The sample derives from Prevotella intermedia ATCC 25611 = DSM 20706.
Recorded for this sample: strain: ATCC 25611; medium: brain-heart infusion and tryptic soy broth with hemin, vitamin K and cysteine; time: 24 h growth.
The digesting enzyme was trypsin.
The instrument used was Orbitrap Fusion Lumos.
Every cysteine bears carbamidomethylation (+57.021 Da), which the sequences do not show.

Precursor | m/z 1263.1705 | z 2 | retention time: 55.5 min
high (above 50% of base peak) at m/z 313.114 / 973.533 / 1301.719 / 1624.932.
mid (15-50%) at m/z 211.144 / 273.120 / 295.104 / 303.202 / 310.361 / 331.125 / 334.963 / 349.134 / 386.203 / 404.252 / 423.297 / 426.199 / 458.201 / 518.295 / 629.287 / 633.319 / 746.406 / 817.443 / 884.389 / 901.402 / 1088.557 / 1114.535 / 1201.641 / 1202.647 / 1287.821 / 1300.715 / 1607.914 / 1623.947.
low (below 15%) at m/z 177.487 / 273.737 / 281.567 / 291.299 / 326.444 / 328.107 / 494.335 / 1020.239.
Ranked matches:
  GGSSLNASNNPLIVIDGVALDNTGVK	90%
Formula: C107H181N31O39
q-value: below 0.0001
Observed mass: 2524.326 Da
Fragment matches: 973.533: y10; 313.114: int. DNT-H2O; 817.443: y8; 518.295: y5; 633.319: y6; 884.389: b10-H2O; 1300.715: y13; 1088.557: y11; 423.297: int. PLIV; 331.125: int. DNT; 1623.947: y16; 1201.641: y12; 746.406: y7; 386.203: int. SLNA; 303.202: y3; 404.252: y4; 273.120: int. NAS